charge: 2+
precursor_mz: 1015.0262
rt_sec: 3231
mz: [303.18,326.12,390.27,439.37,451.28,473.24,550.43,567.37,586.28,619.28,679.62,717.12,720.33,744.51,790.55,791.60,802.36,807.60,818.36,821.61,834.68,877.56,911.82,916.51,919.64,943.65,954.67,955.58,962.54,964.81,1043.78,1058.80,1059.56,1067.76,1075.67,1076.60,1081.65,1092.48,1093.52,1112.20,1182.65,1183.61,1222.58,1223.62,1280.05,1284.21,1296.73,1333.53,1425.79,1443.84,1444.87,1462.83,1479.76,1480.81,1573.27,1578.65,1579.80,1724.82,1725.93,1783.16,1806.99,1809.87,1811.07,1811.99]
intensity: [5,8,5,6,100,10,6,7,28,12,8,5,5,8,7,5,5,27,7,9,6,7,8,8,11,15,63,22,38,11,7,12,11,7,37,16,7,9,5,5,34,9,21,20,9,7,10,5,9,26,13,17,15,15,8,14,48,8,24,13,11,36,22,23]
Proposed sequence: (ac)-AETLEFNDIFQEVK(itraq8) [firm, 99%]
PTMs: acetylation on the N-terminus and an iTRAQ 8-plex tag on K14
Error: +1.0 ppm
Bonds covered: 9 of 13
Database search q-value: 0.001
Neutral mass: 2028.038 Da
Residues whose order the peaks leave open: A1-E5
Assignments: 451.28 -> y1 | 954.67 -> y5 | 962.54 -> b8 | 1075.67 -> b9 | 1182.65 -> y7 | 586.28 -> b5 | 807.60 -> y4 | 1443.84 -> y9 | 955.58 -> y5 isotope | 1222.58 -> b10 | 1223.62 -> b10 isotope | 1462.83 -> b12-17 | 1076.60 -> b9 isotope | 1480.81 -> b12 isotope | 1479.76 -> b12 | 1578.65 -> b13 | 1444.87 -> y9 isotope | 1296.73 -> y8 | 1425.79 -> y9-18 | 1183.61 -> y7 isotope | 326.12 -> b3-18 | 679.62 -> y3 | 1067.76 -> y6 | 790.55 -> y4-17 | 439.37 -> b4-18 | 550.43 -> y2 | 834.68 -> y11-18^2+ | 1333.53 -> b11-17

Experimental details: In terms of species, the sample is from Rattus rattus. Conditions of this sample: material: INS-1E insulinoma cells; strain: INS-1E. Protease used: trypsin. The mass spectrometer used was LTQ Orbitrap Velos, with CID as the fragmentation method. Fragment tolerance: 0.5 m/z.